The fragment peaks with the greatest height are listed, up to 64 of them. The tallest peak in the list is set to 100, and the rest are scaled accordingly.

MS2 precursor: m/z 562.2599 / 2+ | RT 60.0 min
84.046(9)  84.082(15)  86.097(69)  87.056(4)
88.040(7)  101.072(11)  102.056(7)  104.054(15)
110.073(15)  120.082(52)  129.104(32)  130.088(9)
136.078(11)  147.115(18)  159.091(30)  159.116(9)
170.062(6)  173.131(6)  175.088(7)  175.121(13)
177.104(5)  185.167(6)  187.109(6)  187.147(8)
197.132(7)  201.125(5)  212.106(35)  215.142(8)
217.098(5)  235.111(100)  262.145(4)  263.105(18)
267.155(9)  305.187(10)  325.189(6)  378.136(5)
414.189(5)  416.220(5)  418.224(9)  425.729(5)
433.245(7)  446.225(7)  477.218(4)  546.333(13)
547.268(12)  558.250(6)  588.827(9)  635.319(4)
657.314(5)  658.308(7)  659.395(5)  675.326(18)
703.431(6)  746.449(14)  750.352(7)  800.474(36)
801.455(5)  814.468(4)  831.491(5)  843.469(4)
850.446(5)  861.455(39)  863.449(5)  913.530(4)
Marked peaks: 175.12 is y1 +R; 418.22 is y3 +GW; 547.27 is y4 +E; 675.33 is y5 +Q; 263.11 is b2 +DF; 657.31 is y5-H2O; 658.31 is y5-NH3; 88.04 is a1; 235.11 is a2; 84.05 is immonium E-H2O; 101.07 is immonium Q; 102.06 is immonium E; 120.08 is immonium F; 159.09 is immonium W
Putative peptide: DFWQEGWR
Estimated confidence: probable, 85%
Not ruled out: none found
Modified residues: none; Formula: C53H66N14O14; Error: +15.1 ppm; Share of listed intensity explained: 36%; Bond coverage: 5 of 7; Peptide ends: one end was not made by the enzyme

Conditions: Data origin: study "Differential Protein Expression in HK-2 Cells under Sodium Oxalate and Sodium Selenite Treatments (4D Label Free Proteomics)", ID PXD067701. This sample is of Homo sapiens origin. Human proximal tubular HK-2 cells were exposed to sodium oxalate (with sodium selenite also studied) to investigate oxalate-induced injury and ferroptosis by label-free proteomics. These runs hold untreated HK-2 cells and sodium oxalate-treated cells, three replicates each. Proteolysis: trypsin. MS2 spectra: HCD, acquired on Q Exactive.